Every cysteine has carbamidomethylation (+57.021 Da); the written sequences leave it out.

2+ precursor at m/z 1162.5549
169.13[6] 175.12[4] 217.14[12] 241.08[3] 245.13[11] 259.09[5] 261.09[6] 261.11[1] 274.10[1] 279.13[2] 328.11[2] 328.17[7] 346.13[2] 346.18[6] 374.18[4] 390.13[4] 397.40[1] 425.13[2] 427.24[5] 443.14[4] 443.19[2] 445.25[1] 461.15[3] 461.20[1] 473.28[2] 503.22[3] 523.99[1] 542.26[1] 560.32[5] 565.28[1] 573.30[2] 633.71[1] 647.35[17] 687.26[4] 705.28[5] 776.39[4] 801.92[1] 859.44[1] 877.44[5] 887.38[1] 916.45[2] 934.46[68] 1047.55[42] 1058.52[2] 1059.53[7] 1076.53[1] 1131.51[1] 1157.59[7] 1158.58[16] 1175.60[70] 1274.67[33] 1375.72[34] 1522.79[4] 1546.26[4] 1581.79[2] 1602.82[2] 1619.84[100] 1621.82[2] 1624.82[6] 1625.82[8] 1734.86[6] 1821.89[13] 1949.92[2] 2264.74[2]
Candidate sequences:
* LMEESDPFTVQIGTESSANLR	confident
PTMs: none; Theoretical neutral mass: 2323.1002 Da; Error: -2.1 ppm; Intensity explained: 87%; Bonds covered: 17 of 20; Protein: Uncharacterized protein (FUT82_12870, A0A0B7GZW9); Measured neutral mass: 2323.095 Da
Annotation: 175.12 y1; 473.28 y4; 560.32 y5; 647.35 y6; 776.39 y7; 877.44 y8; 934.46 y9; 1047.55 y10; 1175.60 y11; 1274.67 y12; 1375.72 y13; 1522.79 y14; 1619.84 y15; 1734.86 y16; 1821.89 y17; 245.13 b2; 374.18 b3; 503.22 b4; 705.28 b6; 916.45 y9-H2O; 1157.59 y11-H2O; 1158.58 y11-NH3; 1602.82 y15-NH3; 801.92 y15-NH3++; 687.26 b6-H2O; 1131.51 b10-H2O; 217.14 a2; 346.18 a3; 241.08 int. EE-H2O; 259.09 int. EE; 261.09 int. ME; 328.11 int. EES-H2O; 346.13 int. EES; 390.13 int. MEE; 445.25 int. PFTV; 461.15 int. EESD; 461.20 int. DPFT; 573.30 int. PFTVQ

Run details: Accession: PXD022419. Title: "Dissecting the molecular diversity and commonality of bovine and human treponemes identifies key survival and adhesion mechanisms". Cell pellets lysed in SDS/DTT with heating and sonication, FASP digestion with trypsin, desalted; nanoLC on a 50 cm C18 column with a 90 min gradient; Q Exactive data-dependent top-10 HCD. Experimental condition: organism: Treponema phagedenis; material: cell pellet. The proteins had been digested by trypsin. The instrument in this experiment was Q Exactive.